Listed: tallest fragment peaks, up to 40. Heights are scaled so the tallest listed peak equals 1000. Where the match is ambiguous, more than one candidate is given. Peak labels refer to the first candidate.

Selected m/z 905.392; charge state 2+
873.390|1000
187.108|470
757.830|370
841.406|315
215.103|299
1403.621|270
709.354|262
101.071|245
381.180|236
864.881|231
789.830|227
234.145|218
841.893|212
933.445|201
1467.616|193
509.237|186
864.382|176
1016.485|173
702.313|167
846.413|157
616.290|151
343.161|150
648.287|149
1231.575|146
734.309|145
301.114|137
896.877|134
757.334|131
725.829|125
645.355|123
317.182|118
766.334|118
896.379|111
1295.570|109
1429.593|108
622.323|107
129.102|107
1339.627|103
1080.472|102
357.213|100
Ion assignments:
  234.15 y2+
  381.18 y3+
  509.24 y4+
  622.32 y5+
  709.35 y6+
  846.41 y7+
  933.45 y8+
  1080.47 y9+
  1295.57 y11+
  648.29 y11++
  1467.62 y13+
  734.31 y13++
  215.10 b2+
  343.16 b3+
  1429.59 b13+
  129.10 y1-H2O+
  317.18 y3-CH4SO+
  645.36 y6-CH4SO+
  1016.49 y9-CH4SO+
  1231.58 y11-CH4SO+
  616.29 y11-CH4SO++
  1403.62 y13-CH4SO+
  702.31 y13-CH4SO++
  789.83 y14-NH3++
  187.11 a2+
  873.39 prec-CH4SO++
  896.38 prec-H2O++
  896.88 prec-NH3++
  301.11 int(QGD)
  101.07 imm Q
Potential peptides: {"DVQGDSQM(ox)SHSLQM(ox)SK": "99%"}
Explained intensity: 77%
Bonds covered: 11 of 15
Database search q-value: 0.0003
From protein: Nebulin-related-anchoring protein (NRAP, Q86VF7)
Species: Homo sapiens
Residues the ladder does not order: D1-V2, G4-D5, S6-Q7, S15-K16

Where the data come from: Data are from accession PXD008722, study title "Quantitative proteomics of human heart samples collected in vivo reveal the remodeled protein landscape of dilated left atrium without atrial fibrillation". The origin of the sample is Homo sapiens. Sample details: material: right atrium biopsy; clinical group: mitral valve regurgitation; fraction: 10. Proteins were cut into peptides with trypsin. Tandem mass spectra were obtained on Q Exactive by means of HCD fragmentation.